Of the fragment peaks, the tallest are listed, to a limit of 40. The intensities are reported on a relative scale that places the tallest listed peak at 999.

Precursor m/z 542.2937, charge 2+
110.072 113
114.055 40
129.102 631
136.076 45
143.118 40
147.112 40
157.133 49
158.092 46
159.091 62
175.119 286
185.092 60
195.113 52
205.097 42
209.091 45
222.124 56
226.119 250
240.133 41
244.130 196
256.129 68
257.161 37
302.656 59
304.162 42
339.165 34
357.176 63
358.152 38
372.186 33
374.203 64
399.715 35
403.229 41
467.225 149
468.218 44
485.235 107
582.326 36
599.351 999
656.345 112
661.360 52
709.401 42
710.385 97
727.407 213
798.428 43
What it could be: {"[+42.0106]-ADKQPVVER": "99%"}
Chemical formula: C46H78N14O16 | Theoretical neutral mass: 1082.5720 Da | Precursor error: +0.8 ppm | Cleavages seen: 6 of 8 | Precursor neutral mass: 1082.573 Da
Peak identities:
110.072 113 ?
114.055 40 b1
129.102 631 ?
136.076 45 ?
143.118 40 ?
147.112 40 ?
157.133 49 ?
158.092 46 y1-NH3
159.091 62 ?
175.119 286 y1
185.092 60 ?
195.113 52 ?
205.097 42 ?
209.091 45 ?
222.124 56 ?
226.119 250 QP internal
240.133 41 ?
244.130 196 DK internal
256.129 68 ?
257.161 37 KQ internal
302.656 59 ?
304.162 42 y2
339.165 34 b3-H2O
357.176 63 b3
358.152 38 ?
372.186 33 DKQ internal
374.203 64 ?
399.715 35 ?
403.229 41 y3
467.225 149 b4-H2O
468.218 44 ?
485.235 107 b4
582.326 36 y5-NH3
599.351 999 y5
656.345 112 ?
661.360 52 ?
709.401 42 y6-H2O
710.385 97 y6-NH3
727.407 213 y6
798.428 43 ?

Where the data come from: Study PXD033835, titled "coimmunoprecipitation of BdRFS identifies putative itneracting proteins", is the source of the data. The sample derives from Brachypodium distachyon. Sample details: material: leaf; health: healthy; extract: co-immunoprecipitation eluate, in-gel trypsin digest. The protein sample was treated with trypsin for digestion. Instrument: Q Exactive HF; fragmentation: HCD.